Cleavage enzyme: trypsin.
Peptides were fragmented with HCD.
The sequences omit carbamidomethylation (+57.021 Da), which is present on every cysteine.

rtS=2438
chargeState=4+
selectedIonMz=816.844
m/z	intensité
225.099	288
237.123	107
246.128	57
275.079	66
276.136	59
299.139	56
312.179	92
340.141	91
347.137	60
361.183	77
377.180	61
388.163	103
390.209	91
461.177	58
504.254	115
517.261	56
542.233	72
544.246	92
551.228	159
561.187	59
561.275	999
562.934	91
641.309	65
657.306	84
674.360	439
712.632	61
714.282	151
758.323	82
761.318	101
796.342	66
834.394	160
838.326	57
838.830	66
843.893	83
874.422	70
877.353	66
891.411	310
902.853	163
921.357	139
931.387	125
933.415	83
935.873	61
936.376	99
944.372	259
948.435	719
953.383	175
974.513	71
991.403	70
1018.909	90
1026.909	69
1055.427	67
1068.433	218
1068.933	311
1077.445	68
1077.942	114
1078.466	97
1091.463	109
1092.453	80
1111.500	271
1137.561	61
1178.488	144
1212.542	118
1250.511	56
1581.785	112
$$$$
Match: HSYYYYNTASHQCETFTYGGCLGNTNR
Confidence in the match: secure, 99%
Modified residues: only the fixed ones
Chemical formula: C141H194N40O47S2
Bonds covered: 21 of 26
Measured neutral mass: 3263.347 Da
Order not shown by the fragments: H1-S2, A9-S10, H11-Q12, T25-R27
Matched peaks: 561.275 (y5) | 948.435 (y9) | 674.360 (y6) | 1068.933 (b17-NH3++) | 891.411 (y8) | 225.099 (b2) | 1111.500 (y10) | 944.372 (b15-H2O++) | 1068.433 (b17-H2O++) | 953.383 (b15++) | 902.853 (b14++) | 834.394 (y7) | 551.228 (b4) | 714.282 (b5) | 1178.488 (b19-H2O++) | 1212.542 (y11) | 504.254 (y4) | 1077.942 (y19-H2O++) | 388.163 (b3) | 1078.466 (y19-NH3++) | 544.246 (y5-NH3) | 390.209 (y3) | 758.323 (b12++) | 1092.453 (b8) | 991.403 (b7) | 1026.909 (b16++) | 1077.445 (b17++) | 877.353 (b6) | 838.830 (b13++ M+1) | 838.326 (b13++) | 1250.511 (b10)